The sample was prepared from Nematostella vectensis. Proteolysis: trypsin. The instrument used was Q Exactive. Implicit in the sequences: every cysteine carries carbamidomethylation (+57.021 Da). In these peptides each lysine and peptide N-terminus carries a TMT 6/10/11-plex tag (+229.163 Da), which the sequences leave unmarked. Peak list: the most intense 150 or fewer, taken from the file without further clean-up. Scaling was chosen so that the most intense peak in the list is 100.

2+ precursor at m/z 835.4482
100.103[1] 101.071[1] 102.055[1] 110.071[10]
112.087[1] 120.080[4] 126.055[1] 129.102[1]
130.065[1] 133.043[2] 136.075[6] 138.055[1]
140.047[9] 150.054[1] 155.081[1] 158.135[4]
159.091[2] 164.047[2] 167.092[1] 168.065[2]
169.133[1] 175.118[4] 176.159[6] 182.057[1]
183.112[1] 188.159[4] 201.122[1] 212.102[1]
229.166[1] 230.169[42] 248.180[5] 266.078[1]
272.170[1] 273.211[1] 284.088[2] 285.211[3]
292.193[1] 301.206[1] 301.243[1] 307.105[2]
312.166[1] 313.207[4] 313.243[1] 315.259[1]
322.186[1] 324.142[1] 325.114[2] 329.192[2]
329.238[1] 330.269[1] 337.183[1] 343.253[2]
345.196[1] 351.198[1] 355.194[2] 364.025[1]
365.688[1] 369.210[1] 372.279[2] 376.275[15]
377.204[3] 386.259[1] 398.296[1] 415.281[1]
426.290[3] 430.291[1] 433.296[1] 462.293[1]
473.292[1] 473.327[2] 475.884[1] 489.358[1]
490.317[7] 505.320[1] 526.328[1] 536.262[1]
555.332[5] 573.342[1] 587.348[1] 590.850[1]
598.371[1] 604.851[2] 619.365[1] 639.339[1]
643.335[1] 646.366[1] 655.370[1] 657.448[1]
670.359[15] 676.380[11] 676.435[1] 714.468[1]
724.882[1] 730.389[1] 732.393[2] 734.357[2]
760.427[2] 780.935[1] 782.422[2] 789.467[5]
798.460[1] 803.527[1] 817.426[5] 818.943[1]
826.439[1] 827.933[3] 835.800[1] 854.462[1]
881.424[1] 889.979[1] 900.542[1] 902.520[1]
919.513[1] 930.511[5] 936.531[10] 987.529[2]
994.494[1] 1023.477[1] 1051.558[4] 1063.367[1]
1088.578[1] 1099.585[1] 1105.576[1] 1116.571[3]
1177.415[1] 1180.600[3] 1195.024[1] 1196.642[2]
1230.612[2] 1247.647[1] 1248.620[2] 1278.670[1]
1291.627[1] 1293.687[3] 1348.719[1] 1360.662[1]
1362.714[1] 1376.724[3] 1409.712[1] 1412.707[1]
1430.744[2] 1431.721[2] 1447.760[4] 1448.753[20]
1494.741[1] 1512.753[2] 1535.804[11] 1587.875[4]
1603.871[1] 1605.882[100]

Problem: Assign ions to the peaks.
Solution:
mz,ion
102.055,imm(E)
120.080,imm(F)
230.169,tag ion
376.275,y1
377.204,b1
426.290,b2-CH4SO
462.293,a2
473.292,y2-NH3
490.317,y2
555.332,b3-CH4SO
619.365,y3
670.359,b4-CH4SO
676.380,y4
734.357,b4
789.467,y5
817.426,b5-CH4SO
826.439,p-H2O 2+
881.424,b5
919.513,y6-NH3
930.511,b6-CH4SO
936.531,y6
987.529,b7-CH4SO
1051.558,y7
1116.571,b8-CH4SO
1180.600,y8
1230.612,b9-CH4SO
1293.687,y9

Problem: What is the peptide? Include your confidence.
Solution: M[Oxidation]LEDFLGENK
Confidence: 0.99
Alternative assignments: nothing close

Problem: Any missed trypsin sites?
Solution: Missed sites: 0.

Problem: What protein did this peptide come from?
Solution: Aminopeptidase (NEMVEDRAFT_v1g179195, A7RL33), residues 482 to 491.

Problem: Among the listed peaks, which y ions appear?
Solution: y1, y2, y3, y4, y5, y6, y7, y8 and y9.

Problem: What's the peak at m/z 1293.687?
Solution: Ion: y9. m/z: 1293.687. Corresponds to the last 9 residues (LEDFLGENK), charge 1+.